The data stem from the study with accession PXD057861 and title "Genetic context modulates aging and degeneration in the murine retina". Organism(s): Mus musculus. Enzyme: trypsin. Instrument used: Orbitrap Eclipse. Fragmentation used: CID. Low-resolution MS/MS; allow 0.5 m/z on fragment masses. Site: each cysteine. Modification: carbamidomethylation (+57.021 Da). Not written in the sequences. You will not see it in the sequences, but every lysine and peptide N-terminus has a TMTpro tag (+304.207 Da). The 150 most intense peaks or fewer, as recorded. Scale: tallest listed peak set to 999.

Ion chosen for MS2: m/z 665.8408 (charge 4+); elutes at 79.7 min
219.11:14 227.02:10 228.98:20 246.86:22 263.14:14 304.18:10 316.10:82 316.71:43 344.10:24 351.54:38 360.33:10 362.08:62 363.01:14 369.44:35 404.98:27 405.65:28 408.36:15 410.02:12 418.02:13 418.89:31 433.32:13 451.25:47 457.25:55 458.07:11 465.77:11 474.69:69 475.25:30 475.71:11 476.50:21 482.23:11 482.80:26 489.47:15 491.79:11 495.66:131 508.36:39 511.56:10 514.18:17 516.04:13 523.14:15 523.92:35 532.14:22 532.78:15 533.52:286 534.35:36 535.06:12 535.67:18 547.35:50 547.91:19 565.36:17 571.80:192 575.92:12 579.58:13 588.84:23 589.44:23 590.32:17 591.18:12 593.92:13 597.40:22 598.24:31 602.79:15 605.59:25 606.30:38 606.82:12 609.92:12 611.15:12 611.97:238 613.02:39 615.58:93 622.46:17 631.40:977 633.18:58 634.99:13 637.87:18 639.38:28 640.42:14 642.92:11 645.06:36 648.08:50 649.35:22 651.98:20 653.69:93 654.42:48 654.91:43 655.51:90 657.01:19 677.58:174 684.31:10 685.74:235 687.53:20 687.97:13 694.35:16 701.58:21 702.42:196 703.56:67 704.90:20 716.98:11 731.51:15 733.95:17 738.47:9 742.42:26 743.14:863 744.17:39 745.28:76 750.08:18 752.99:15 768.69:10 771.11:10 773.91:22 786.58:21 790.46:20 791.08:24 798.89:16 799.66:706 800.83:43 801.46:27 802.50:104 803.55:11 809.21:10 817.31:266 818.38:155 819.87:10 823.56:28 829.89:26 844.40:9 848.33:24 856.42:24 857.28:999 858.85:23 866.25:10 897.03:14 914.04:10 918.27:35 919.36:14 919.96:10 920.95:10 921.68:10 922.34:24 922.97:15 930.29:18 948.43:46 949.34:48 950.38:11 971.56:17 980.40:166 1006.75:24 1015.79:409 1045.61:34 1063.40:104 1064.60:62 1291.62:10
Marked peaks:
631.40 → y5
316.10 → y5²⁺
702.42 → y6
817.31 → y7
948.43 → y8
474.69 → y8²⁺
1063.40 → y9
588.84 → y10²⁺
611.97 → b5²⁺
685.74 → b6²⁺
743.14 → b7²⁺
799.66 → b8²⁺
857.28 → b9²⁺
980.40 → b11²⁺
1015.79 → b12²⁺
703.56 → y6 iso1
818.38 → y7 iso1
1064.60 → y9 iso1
Possible identities:
1. KVQEEFDIDMDAPETER, 0.99
Mods: only the fixed ones
Formula: C102[13C]14H184N24[15N]4O40S
Error: +1.7 ppm
Explained intensity: 59%
Bond coverage: 8 of 16
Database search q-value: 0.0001
Precursor neutral mass: 2659.334 Da
Stretches of unproven order: K1-E5, P13-R17